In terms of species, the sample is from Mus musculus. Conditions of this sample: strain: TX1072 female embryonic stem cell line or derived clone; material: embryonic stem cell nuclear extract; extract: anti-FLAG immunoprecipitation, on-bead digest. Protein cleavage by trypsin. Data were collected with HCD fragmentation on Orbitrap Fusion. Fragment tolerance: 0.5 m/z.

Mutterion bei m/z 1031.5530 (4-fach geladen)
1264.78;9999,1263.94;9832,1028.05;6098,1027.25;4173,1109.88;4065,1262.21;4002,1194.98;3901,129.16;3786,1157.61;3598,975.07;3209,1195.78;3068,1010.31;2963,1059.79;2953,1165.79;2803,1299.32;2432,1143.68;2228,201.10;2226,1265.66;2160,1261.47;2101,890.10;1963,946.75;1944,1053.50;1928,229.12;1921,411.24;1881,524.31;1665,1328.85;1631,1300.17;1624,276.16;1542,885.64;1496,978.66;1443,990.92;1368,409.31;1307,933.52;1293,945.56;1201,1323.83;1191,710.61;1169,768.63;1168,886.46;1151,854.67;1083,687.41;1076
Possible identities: {"EVLSLLQEKNPAFKPVLVVIQAGDDNLMKDMNQNLAK": "highly likely, 90%"}
Calculated monoisotopic mass: 4122.1857 Da; Precursor mass error: -0.7 ppm; Bond coverage: 13 of 36; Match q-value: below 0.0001; Protein: Monofunctional C1-tetrahydrofolate synthase, mitochondrial (Mthfd1l, Q3V3R1); Protein positions: 83-119; Protein's organism: Mus musculus; Neutral mass: 4122.183 Da; Order not shown by the fragments: E1-V2, S4-L5, L6-N10, P11-F13, P15-V16, L17-V18, Q21-D25, N26-K29, D30-M31, N32-K37
Labelled peaks: y6 at 687.41; y8 at 933.52; y12^2 at 710.61; y18^2 at 1010.31; y19^2 at 1059.79; y21^2 at 1165.79; y23^2 at 1263.94; y24^3 at 885.64; y27^3 at 990.92; y32^3 at 1194.98; y34^3 at 1261.47; y35^3 at 1299.32; b2 at 229.12; b19^2 at 1053.50; b20^2 at 1109.88; y1-H2O at 129.16; b4-H2O at 411.24; b5-H2O at 524.31; a2 or y2-NH3 at 201.10; prec-H2O^4 at 1027.25